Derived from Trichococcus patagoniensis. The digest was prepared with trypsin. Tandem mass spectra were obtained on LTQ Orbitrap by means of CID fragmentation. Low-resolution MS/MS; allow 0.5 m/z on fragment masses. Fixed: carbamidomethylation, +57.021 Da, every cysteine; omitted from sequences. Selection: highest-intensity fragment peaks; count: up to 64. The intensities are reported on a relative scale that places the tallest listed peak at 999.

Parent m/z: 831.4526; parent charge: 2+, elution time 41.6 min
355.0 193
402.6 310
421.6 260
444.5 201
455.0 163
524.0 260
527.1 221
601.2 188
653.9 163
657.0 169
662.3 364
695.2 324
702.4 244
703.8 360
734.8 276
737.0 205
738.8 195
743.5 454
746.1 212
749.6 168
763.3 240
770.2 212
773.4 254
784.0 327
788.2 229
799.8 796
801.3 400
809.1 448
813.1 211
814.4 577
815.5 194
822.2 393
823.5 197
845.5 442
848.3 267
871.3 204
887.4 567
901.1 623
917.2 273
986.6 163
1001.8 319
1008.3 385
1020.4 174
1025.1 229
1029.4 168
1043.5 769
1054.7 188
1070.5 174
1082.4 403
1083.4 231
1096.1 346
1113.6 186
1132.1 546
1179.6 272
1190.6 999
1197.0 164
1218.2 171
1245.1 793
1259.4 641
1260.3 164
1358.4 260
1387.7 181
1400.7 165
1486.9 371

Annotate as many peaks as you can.
743.5 -> y7, 814.4 -> y8 +A, 871.3 -> y9 +G, 986.6 -> y10 +D, 1043.5 -> y11 +G, 1190.6 -> y12 +F, 788.2 -> y16^2, 848.3 -> b9, 601.2 -> b6-H2O, 773.4 -> b8-H2O, 763.3 -> a8, 822.2 -> prec-H2O^2, 815.5 -> y8 iso1

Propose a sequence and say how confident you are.
STAVLFGDGAGGVLLER
Est. probability: 99%

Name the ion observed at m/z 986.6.
What appears at m/z 986.6 is y10, namely the last 10 residues (DGAGGVLLER), charge 1+.

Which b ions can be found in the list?
b9.

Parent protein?
Beta-ketoacyl-[acyl-carrier-protein] synthase III (fabH, A0A2T5IKG6), residues 153 to 169.

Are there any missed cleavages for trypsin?
None.